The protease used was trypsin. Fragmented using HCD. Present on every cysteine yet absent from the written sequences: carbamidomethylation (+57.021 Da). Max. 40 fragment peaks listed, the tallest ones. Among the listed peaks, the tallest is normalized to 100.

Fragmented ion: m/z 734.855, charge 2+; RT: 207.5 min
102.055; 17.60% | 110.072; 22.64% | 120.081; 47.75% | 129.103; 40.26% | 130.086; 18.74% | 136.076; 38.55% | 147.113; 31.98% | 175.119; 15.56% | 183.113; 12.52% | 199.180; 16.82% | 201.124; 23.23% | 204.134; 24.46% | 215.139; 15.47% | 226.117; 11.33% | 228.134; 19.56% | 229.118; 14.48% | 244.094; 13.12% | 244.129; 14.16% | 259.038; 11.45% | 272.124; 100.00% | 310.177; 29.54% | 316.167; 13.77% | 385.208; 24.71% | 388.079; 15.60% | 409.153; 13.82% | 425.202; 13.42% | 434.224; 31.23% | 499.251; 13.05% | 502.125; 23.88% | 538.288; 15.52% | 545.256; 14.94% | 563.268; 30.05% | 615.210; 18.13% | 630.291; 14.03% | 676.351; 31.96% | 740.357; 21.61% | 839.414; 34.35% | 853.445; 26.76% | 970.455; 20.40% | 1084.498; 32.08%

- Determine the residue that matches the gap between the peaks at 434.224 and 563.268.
  The residue matching the gap of 129.044 is glutamate (E), residue mass 129.043.

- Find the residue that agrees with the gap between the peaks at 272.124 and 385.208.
  Gap 113.084: leucine or isoleucine (L/I), residue mass 113.084.

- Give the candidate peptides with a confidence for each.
  [Carbamyl]-DLLNMYIETEGK
Match confidence: 99%

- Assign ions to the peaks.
  imm(E) 102.055 | y1-H2O 129.103 | y1-NH3 130.086 | imm(Y) 136.076 | y1 147.113 | y2 204.134 | internal-LN 228.134 | a2 244.129 | b2 272.124 | b3 385.208 | internal-NMY 409.153 | y4 434.224 | b4 499.251 | y5-H2O 545.256 | y5 563.268 | b5 630.291 | y6 676.351 | y7 839.414 | y8 970.455 | y9 1084.498